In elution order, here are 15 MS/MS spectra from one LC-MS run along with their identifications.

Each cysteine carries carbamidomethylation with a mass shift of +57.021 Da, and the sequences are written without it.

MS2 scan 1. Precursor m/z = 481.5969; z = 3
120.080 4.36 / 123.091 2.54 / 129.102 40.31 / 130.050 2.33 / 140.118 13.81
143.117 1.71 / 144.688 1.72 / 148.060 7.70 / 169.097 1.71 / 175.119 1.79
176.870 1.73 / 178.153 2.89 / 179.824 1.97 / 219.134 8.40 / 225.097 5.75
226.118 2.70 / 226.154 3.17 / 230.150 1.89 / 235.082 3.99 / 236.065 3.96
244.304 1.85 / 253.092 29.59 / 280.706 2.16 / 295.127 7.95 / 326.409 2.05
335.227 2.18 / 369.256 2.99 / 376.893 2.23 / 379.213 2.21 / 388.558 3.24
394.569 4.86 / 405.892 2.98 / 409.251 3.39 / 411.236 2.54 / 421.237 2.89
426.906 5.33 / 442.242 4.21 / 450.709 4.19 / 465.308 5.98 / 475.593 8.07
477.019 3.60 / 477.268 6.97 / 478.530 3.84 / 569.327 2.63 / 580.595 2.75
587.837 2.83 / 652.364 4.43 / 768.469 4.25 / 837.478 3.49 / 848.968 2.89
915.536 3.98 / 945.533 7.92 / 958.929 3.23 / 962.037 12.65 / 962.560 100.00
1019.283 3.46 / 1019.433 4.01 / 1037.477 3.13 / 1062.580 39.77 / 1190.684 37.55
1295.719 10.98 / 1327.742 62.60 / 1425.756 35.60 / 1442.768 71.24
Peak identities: {"148.060": "y(1) +E", "295.127": "y(2) +F", "652.364": "y(5) +KTK", "837.478": "y(7) +GK", "1062.580": "y(9) +PQ", "1190.684": "y(10) +K", "1327.742": "y(11) +H", "253.092": "b(2) +DH", "1295.719": "b(11)", "130.050": "y(1)-H2O", "235.082": "b(2)-H2O", "225.097": "a(2)", "475.593": "parent-H2O^3", "1442.768": "parent", "411.236": "internal KPQG", "120.080": "imm(F)"}
Best hit: DHKPQGKKTKFE (confident)
Theoretical neutral mass: 1441.7678 Da
Precursor mass error: +0.8 ppm
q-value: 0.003

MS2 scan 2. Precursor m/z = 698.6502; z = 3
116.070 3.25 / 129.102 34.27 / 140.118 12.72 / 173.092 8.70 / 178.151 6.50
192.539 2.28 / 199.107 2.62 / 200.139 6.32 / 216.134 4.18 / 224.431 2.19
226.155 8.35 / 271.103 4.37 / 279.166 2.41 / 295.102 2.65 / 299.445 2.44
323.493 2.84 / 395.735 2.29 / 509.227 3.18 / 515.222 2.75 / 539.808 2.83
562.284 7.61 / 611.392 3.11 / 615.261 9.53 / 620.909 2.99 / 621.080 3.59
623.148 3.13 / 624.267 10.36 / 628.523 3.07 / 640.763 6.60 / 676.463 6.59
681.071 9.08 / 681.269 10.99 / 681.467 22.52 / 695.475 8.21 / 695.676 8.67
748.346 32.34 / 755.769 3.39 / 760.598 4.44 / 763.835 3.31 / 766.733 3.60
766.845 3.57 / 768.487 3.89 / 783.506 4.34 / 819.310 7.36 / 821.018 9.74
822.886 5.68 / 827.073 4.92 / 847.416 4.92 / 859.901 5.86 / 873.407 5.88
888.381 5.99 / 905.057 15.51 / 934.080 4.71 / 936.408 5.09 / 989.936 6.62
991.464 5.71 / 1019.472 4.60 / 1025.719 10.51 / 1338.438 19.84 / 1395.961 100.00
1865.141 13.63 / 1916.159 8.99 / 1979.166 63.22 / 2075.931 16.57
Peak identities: {"116.070": "y(1) +P", "173.092": "y(2) +G", "562.284": "y(6)", "748.346": "y(8) +GE", "847.416": "y(9) +V", "991.464": "y(11) +GS", "859.901": "y(19)^2", "624.267": "b(15)^2", "989.936": "b(23)^2", "822.886": "y(18)-NH3^2", "271.103": "b(4)-H2O", "615.261": "b(15)-H2O^2", "888.381": "b(21)-H2O^2"}
Best hit: GGSSSGGHKSSSSGSVGESSSKGP (probable)
Theoretical neutral mass: 2092.9257 Da
Precursor mass error: +1.4 ppm
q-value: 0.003

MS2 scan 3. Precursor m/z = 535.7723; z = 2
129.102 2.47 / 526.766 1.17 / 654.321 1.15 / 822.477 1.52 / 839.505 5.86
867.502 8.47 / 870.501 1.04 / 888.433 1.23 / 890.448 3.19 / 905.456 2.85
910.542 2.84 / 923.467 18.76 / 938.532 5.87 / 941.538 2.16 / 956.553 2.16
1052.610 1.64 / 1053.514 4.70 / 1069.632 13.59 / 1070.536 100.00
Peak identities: {"654.321": "y(6)", "905.456": "b(8)", "890.448": "y(8)-NH3", "888.433": "b(8)-NH3", "526.766": "parent-H2O^2", "1070.536": "parent"}
Best hit: YPRSGTSRF (probable)
Theoretical neutral mass: 1069.5305 Da
Precursor mass error: -0.4 ppm
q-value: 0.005

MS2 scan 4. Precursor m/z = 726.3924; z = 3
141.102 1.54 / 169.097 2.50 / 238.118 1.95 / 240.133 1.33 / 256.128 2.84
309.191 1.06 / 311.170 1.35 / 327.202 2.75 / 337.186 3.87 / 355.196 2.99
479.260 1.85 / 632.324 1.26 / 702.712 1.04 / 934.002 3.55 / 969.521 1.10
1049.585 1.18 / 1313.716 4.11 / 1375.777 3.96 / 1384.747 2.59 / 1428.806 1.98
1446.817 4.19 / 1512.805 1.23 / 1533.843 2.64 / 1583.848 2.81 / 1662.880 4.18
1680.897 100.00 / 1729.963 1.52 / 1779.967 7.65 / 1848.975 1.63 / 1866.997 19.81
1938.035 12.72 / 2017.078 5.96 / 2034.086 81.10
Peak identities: {"632.324": "y(6)", "1313.716": "y(12)", "1384.747": "y(13) +A", "1512.805": "y(14) +Q", "1583.848": "y(15) +A", "1680.897": "y(16) +P", "1779.967": "y(17) +V", "1866.997": "y(18) +S", "934.002": "y(18)^2", "1938.035": "y(19) +A", "969.521": "y(19)^2", "702.712": "y(21)^3 +AP", "240.133": "b(3) +AAP", "311.170": "b(4) +A", "1662.880": "y(16)-H2O", "1848.975": "y(18)-H2O", "2017.078": "y(20)-H2O", "479.260": "b(6)-H2O", "141.102": "internal AP-CO", "169.097": "internal AP", "238.118": "internal PAS-H2O", "256.128": "internal PAS", "309.191": "internal PTK-H2O", "327.202": "internal PTK", "355.196": "internal PASV"}
Best hit: AAPASVPAQAPKRTQAPTKASE (probable)
Theoretical neutral mass: 2176.1600 Da
Precursor mass error: -2.1 ppm
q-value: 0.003

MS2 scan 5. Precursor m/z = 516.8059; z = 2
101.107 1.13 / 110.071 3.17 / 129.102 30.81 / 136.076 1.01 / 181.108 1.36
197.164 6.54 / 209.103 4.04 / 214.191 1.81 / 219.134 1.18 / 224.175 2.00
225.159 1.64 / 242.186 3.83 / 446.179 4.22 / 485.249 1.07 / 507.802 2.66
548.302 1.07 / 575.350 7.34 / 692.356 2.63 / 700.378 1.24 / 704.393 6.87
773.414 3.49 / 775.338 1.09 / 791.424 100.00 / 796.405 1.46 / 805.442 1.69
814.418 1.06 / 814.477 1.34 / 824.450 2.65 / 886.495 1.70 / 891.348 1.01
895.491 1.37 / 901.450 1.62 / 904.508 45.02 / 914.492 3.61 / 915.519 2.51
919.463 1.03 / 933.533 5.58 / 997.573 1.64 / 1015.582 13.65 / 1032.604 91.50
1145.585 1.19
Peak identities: {"219.134": "y(2) +TV", "575.350": "y(5) +SLR", "704.393": "y(6) +E", "791.424": "y(7) +S", "904.508": "y(8) +I", "242.186": "b(2) +KI", "814.477": "b(7)", "915.519": "b(8) +T", "773.414": "y(7)-H2O", "886.495": "y(8)-H2O", "224.175": "b(2)-H2O", "225.159": "b(2)-NH3", "101.107": "a(1)", "214.191": "a(2)", "507.802": "parent-H2O^2", "1032.604": "parent"}
Best hit: KISESLRTV (confident)
Theoretical neutral mass: 1031.5975 Da
Precursor mass error: -0.3 ppm
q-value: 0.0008

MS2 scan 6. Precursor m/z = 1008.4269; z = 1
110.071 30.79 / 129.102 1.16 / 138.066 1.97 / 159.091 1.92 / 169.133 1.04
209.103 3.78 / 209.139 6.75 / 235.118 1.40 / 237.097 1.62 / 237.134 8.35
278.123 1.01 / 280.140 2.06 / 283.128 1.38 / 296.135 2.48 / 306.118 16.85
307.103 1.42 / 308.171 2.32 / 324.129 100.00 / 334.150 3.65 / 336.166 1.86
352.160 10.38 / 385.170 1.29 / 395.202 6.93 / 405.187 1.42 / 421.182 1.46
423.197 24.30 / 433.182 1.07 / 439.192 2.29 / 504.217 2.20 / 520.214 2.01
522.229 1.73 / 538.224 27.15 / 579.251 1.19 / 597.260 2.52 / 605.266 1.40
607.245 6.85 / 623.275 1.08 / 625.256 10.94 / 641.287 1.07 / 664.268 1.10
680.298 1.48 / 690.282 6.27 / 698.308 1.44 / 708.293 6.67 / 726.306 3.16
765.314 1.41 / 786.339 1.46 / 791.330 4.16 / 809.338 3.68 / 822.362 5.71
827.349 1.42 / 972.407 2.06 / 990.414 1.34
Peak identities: {"283.128": "y(2) +TY", "822.362": "y(7)", "324.129": "b(3) +DAH", "423.197": "b(4) +V", "538.224": "b(5) +D", "625.256": "b(6) +S", "726.306": "b(7) +T", "827.349": "b(8) +T", "405.187": "b(4)-H2O", "520.214": "b(5)-H2O", "607.245": "b(6)-H2O", "708.293": "b(7)-H2O", "809.338": "b(8)-H2O", "296.135": "a(3)", "395.202": "a(4)", "597.260": "a(6)", "698.308": "a(7)", "990.414": "parent-H2O", "209.103": "internal AH", "209.139": "internal HV-CO", "237.134": "internal HV", "308.171": "internal AHV", "352.160": "internal HVD", "439.192": "internal HVDS", "110.071": "imm(H)"}
Best hit: DAHVDSTTY (confident)
Theoretical neutral mass: 1007.4196 Da
Precursor mass error: +0.0 ppm
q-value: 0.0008

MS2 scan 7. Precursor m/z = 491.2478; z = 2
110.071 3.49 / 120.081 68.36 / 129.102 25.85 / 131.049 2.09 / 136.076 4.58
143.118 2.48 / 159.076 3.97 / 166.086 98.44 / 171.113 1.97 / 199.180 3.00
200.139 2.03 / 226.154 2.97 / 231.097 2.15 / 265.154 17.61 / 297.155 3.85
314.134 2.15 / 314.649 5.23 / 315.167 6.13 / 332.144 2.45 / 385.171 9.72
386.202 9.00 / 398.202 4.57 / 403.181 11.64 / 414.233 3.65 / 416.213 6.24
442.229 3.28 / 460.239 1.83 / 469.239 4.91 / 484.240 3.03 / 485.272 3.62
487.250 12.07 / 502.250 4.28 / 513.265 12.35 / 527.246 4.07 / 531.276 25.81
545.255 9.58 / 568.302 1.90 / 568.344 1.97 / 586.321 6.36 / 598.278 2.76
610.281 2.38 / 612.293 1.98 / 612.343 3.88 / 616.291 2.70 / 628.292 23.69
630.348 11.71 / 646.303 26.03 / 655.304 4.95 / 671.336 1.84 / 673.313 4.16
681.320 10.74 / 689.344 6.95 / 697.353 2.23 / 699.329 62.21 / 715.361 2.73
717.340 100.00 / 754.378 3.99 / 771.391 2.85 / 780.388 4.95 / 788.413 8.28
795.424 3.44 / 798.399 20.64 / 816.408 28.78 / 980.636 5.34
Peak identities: {"166.086": "y(1) +F", "265.154": "y(2) +V", "795.424": "y(7)", "315.167": "b(3) +DAK", "416.213": "b(4) +T", "545.255": "b(5) +E", "646.303": "b(6) +T", "717.340": "b(7) +A", "816.408": "b(8) +V", "297.155": "b(3)-H2O", "398.202": "b(4)-H2O", "527.246": "b(5)-H2O", "628.292": "b(6)-H2O", "314.649": "b(6)-H2O^2", "699.329": "b(7)-H2O", "798.399": "b(8)-H2O", "159.076": "a(2)", "689.344": "a(7)", "788.413": "a(8)", "143.118": "internal AV-CO", "171.113": "internal AV", "200.139": "internal AK", "231.097": "internal TE", "314.134": "internal TET-H2O", "332.144": "internal TET", "403.181": "internal TETA", "460.239": "internal KTET", "120.081": "imm(F)"}
Best hit: DAKTETAVF (confident)
Theoretical neutral mass: 980.4815 Da
Precursor mass error: -0.4 ppm
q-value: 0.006

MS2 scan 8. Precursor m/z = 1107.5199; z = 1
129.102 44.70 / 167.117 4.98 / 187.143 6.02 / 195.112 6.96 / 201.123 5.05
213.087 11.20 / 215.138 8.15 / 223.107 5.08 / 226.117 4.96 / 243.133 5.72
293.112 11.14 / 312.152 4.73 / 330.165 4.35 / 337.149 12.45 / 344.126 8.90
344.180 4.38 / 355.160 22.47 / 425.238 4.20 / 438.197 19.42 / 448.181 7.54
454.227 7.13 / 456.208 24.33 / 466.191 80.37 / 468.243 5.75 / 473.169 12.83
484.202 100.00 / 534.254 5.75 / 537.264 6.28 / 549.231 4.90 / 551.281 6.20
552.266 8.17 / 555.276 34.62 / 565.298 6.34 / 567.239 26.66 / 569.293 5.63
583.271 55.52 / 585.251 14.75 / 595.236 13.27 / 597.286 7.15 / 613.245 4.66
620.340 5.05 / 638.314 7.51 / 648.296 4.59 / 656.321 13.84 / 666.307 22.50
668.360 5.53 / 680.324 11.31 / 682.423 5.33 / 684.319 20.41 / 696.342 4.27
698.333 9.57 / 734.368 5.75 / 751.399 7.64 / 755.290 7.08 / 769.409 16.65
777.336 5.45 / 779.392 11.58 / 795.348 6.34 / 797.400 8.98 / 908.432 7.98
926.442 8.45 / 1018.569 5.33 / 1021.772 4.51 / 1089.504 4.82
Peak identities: {"355.160": "b(3) +[Gln->pyro-Glu]-QDK", "484.202": "b(4) +E", "583.271": "b(5) +V", "684.319": "b(6) +T", "797.400": "b(7) +L", "926.442": "b(8) +E", "293.112": "y(2)-H2O", "466.191": "b(4)-H2O", "666.307": "b(6)-H2O", "779.392": "b(7)-H2O", "908.432": "b(8)-H2O", "456.208": "a(4)", "555.276": "a(5)", "656.321": "a(6)", "769.409": "a(7)", "1089.504": "parent-H2O", "187.143": "internal TL-CO", "201.123": "internal VT", "215.138": "internal TL", "243.133": "internal LE", "312.152": "internal EVT-H2O", "330.165": "internal EVT", "344.180": "internal TLE"}
Best hit: [Gln->pyro-Glu]-QDKEVTLEY (confident)
Theoretical neutral mass: 1106.5132 Da
Precursor mass error: -0.5 ppm
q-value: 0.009

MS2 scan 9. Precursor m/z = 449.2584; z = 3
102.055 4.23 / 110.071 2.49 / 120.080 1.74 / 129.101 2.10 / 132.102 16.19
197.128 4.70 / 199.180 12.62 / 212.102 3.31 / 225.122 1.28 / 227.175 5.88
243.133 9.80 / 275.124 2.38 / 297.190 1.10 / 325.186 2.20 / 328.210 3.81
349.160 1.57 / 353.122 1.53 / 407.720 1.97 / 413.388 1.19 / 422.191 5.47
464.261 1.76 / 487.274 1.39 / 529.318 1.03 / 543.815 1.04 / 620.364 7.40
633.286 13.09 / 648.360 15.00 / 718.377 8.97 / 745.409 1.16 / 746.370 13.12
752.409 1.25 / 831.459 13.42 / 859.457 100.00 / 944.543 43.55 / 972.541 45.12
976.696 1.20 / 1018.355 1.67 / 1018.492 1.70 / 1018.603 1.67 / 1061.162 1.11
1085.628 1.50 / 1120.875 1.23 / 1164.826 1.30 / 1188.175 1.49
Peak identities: {"132.102": "y(1) +L", "227.175": "b(2) +LL", "648.360": "b(5) +FHH", "745.409": "b(6) +P", "859.457": "b(7) +N", "972.541": "b(8) +I", "1085.628": "b(9) +L", "243.133": "y(2)-H2O", "199.180": "a(2)", "620.364": "a(5)", "831.459": "a(7)", "944.543": "a(8)", "212.102": "internal PN", "275.124": "internal HH", "325.186": "internal PNI", "349.160": "internal HPN", "422.191": "internal FHH", "102.055": "imm(E)", "110.071": "imm(H)", "120.080": "imm(F)"}
Best hit: LLFHHPNILEL (confident)
Theoretical neutral mass: 1344.7554 Da
Precursor mass error: -1.5 ppm
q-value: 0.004

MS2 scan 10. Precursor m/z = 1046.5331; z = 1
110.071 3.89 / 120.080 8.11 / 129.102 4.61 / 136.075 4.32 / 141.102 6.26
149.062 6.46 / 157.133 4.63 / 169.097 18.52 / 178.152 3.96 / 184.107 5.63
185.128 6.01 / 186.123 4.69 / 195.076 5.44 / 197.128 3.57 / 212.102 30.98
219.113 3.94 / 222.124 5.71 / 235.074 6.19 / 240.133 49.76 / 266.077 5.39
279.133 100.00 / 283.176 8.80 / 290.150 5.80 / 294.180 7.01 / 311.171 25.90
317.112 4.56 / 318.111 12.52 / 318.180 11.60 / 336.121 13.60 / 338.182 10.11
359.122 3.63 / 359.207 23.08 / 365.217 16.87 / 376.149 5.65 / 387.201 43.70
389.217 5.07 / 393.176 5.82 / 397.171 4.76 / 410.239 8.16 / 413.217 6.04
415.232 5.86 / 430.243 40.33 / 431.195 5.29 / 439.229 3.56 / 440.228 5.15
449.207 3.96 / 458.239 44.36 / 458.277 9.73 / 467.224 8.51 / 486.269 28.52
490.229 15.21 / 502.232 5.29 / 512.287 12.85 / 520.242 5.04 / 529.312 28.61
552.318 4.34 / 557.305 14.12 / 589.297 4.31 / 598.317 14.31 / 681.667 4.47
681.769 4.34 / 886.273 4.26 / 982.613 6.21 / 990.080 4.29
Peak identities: {"279.133": "y(2) +PY", "393.176": "y(3) +N", "490.229": "y(4) +P", "589.297": "y(5) +V", "169.097": "b(2) +AP", "240.133": "b(3) +A", "311.171": "b(4) +A", "458.239": "b(5) +F", "557.305": "b(6) +V", "440.228": "b(5)-H2O", "141.102": "a(2)", "283.176": "a(4)", "430.243": "a(5)", "529.312": "a(6)", "290.150": "internal AAF", "318.180": "internal AFV", "387.201": "internal PAAF", "389.217": "internal AAFV", "415.232": "internal AFVP", "486.269": "internal PAAFV", "120.080": "imm(F)", "136.075": "imm(Y)"}
Best hit: APAAFVPNPY (confident)
Theoretical neutral mass: 1045.5233 Da
Precursor mass error: +2.4 ppm
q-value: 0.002

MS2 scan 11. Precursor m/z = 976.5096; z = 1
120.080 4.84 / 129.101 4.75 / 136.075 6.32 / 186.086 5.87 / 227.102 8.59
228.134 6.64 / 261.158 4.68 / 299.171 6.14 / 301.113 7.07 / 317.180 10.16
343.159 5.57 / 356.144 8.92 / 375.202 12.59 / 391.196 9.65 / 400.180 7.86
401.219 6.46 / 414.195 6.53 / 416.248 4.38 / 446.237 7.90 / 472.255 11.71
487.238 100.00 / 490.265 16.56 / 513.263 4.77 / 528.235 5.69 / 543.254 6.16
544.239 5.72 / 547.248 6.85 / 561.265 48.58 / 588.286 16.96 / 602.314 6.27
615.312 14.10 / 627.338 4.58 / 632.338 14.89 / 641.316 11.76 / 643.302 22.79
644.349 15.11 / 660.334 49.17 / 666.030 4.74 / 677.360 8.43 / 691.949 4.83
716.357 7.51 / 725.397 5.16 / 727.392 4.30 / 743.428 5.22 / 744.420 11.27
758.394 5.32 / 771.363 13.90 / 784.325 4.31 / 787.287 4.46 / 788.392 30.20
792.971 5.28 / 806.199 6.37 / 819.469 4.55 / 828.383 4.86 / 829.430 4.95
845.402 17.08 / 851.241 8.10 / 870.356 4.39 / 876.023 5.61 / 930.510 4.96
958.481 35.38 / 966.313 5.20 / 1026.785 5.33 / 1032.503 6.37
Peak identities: {"317.180": "y(3) +QGI", "416.248": "y(4) +V", "602.314": "y(6) +AD", "716.357": "y(7) +N", "829.430": "y(8) +L", "261.158": "b(2) +FL", "375.202": "b(3) +N", "446.237": "b(4) +A", "561.265": "b(5) +D", "660.334": "b(6) +V", "788.392": "b(7) +Q", "845.402": "b(8) +G", "299.171": "y(3)-H2O", "513.263": "y(5)-H2O", "543.254": "b(5)-H2O", "544.239": "b(5)-NH3", "643.302": "b(6)-NH3", "771.363": "b(7)-NH3", "828.383": "b(8)-NH3", "632.338": "a(6)", "958.481": "parent-H2O", "186.086": "internal NA", "228.134": "internal LN", "301.113": "internal NAD", "343.159": "internal DVQ", "400.180": "internal NADV", "414.195": "internal LNAD", "120.080": "imm(F)"}
Best hit: FLNADVQGI (confident)
Theoretical neutral mass: 975.5025 Da
Precursor mass error: -0.2 ppm
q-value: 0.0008

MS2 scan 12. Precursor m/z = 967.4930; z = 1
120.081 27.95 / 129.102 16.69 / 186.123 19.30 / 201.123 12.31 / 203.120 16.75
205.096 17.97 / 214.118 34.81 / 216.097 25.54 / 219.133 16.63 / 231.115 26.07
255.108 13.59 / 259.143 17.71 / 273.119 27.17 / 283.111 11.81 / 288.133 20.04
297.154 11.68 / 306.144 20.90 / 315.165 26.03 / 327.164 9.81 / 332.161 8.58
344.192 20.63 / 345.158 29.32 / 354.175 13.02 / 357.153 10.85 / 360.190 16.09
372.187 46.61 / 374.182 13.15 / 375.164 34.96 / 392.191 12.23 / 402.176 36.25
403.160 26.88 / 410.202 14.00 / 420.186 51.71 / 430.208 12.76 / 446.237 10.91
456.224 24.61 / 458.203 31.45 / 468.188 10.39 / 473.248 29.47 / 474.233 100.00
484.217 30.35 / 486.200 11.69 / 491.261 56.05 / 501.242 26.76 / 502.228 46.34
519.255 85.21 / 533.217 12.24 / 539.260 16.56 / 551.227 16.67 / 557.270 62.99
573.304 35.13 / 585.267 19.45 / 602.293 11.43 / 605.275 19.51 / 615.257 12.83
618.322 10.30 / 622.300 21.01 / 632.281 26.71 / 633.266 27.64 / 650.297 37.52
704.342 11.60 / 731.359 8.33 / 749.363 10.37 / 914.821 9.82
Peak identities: {"219.133": "y(2) +TV", "205.096": "b(2) +FG", "306.144": "b(3) +T", "420.186": "b(4) +N", "519.255": "b(5) +V", "650.297": "b(6) +M", "749.363": "b(7) +V", "201.123": "y(2)-H2O", "402.176": "b(4)-H2O", "403.160": "b(4)-NH3", "501.242": "b(5)-H2O", "502.228": "b(5)-NH3", "632.281": "b(6)-H2O", "633.266": "b(6)-NH3", "731.359": "b(7)-H2O", "392.191": "a(4)", "491.261": "a(5)", "622.300": "a(6)", "255.108": "internal GTN-H2O", "273.119": "internal GTN", "297.154": "internal TNV-H2O", "315.165": "internal TNV", "332.161": "internal MVT", "345.158": "internal NVM", "372.187": "internal GTNV", "120.081": "imm(F)"}
Best hit: FGTNVMVTV (confident)
Theoretical neutral mass: 966.4845 Da
Precursor mass error: +1.3 ppm
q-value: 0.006

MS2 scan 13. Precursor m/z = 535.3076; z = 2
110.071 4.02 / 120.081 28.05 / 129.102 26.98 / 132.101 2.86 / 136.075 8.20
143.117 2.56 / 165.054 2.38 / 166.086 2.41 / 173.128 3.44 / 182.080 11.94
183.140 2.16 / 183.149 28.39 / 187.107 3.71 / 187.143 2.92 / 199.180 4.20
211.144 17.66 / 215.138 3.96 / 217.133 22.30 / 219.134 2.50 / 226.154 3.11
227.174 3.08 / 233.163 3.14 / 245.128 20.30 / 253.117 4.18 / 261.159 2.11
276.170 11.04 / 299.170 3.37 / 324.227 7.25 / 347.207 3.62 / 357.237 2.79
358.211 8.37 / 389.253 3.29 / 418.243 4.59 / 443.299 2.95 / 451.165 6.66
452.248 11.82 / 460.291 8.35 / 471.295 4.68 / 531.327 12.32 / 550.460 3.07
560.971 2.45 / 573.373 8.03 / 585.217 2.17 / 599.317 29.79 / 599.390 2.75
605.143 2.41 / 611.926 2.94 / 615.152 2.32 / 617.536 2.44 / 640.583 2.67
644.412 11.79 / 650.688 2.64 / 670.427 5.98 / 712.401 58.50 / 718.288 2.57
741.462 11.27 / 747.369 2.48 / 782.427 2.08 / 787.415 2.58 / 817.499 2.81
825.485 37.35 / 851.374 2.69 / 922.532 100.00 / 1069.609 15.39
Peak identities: {"182.080": "y(1) +Y", "253.117": "y(2) +A", "452.248": "y(4) +KA", "599.317": "y(5) +F", "712.401": "y(6) +I", "825.485": "y(7) +I", "922.532": "y(8) +P", "245.128": "b(2) +FP", "358.211": "b(3) +I", "471.295": "b(4) +I", "817.499": "b(7) +FKA", "217.133": "a(2)", "443.299": "a(4)", "1069.609": "parent", "183.149": "internal PI-CO", "199.180": "internal II-CO", "211.144": "internal PI", "227.174": "internal II", "233.163": "internal IF-CO", "261.159": "internal IF", "276.170": "internal FK", "324.227": "internal PII", "347.207": "internal FKA", "389.253": "internal IFK", "418.243": "internal FKAA", "460.291": "internal IFKA", "599.390": "internal PIIFK", "670.427": "internal PIIFKA", "120.081": "imm(F)", "136.075": "imm(Y)"}
Best hit: FPIIFKAAY (confident)
Theoretical neutral mass: 1068.6008 Da
Precursor mass error: -0.1 ppm
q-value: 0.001

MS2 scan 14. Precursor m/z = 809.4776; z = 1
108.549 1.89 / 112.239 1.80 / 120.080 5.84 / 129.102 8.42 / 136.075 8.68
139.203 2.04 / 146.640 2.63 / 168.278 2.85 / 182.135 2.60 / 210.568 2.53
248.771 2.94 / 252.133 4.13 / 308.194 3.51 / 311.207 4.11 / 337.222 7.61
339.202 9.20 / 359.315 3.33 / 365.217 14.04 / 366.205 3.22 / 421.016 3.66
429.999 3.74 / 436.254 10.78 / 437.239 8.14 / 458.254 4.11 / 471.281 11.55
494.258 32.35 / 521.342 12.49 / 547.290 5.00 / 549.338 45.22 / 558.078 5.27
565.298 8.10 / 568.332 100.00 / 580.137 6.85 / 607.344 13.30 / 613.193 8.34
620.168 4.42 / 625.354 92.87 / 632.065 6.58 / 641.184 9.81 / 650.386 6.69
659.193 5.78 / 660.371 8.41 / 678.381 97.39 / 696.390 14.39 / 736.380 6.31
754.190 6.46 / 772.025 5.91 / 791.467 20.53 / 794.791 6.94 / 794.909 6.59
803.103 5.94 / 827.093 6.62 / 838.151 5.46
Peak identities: {"471.281": "y(4)", "568.332": "y(5) +P", "625.354": "y(6) +G", "696.390": "y(7) +A", "339.202": "b(4)", "436.254": "b(5) +P", "549.338": "b(6) +L", "678.381": "b(7) +E", "607.344": "y(6)-H2O", "660.371": "b(7)-H2O", "311.207": "a(4)", "521.342": "a(6)", "650.386": "a(7)", "791.467": "parent-H2O", "252.133": "internal GPP", "308.194": "internal PPL", "365.217": "internal GPPL", "437.239": "internal PPLE"}
Best hit: LAGPPLEI (confident)
Theoretical neutral mass: 808.4695 Da
Precursor mass error: +1.1 ppm
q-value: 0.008

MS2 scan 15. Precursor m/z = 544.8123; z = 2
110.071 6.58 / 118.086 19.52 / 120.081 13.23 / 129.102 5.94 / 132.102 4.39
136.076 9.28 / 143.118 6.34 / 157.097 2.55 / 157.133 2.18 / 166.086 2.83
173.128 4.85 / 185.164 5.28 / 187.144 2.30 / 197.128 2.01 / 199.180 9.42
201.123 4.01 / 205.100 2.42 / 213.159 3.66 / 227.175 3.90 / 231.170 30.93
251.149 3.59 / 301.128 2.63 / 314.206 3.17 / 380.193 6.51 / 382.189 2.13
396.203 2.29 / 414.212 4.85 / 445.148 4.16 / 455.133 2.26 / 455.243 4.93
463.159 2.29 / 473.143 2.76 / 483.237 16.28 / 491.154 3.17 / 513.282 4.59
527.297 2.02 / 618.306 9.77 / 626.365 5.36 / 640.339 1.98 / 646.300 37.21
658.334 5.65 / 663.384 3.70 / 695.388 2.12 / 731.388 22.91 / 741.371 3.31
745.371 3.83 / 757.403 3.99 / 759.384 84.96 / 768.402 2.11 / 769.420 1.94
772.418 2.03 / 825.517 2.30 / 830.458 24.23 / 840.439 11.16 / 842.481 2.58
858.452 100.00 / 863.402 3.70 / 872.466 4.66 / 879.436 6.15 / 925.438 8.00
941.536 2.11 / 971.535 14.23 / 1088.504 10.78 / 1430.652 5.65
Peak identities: {"118.086": "y(1) +V", "231.170": "y(2) +L", "483.237": "b(4)", "646.300": "b(5) +Y", "759.384": "b(6) +L", "380.193": "b(6)^2", "858.452": "b(7) +V", "971.535": "b(8) +L", "213.159": "y(2)-H2O", "741.371": "b(6)-H2O", "840.439": "b(7)-H2O", "205.100": "a(2)", "455.243": "a(4)", "618.306": "a(5)", "731.388": "a(6)", "830.458": "a(7)", "251.149": "internal LH", "301.128": "internal HY", "382.189": "internal MLH", "414.212": "internal LHY", "513.282": "internal HYLV", "527.297": "internal LHYL", "110.071": "imm(H)", "136.076": "imm(Y)"}
Best hit: TMLHYLVLV (confident)
Theoretical neutral mass: 1087.6100 Da
Precursor mass error: +0.1 ppm
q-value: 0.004

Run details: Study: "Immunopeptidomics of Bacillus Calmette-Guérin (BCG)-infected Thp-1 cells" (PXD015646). PMA-differentiated THP-1 cells infected with BCG-GFP; lysis, immunoprecipitation with W6/32 (HLA class I), acid elution, RP-HPLC cleanup into two pooled fractions (odd/even); nanoLC-MS/MS on Orbitrap Fusion Lumos, HCD, searched with no enzyme specificity. The sample: organism: Homo sapiens infected with Mycobacterium bovis BCG; strain: THP-1; material: macrophage-like cells (PMA-differentiated); treatment: infection with BCG-GFP; extract: HLA class I-bound peptides (W6/32 immunoprecipitation); fraction: pooled even HPLC fractions. The spectra come from peptides that were not subjected to protease digestion. The experiment used Orbitrap Fusion Lumos as its mass spectrometer.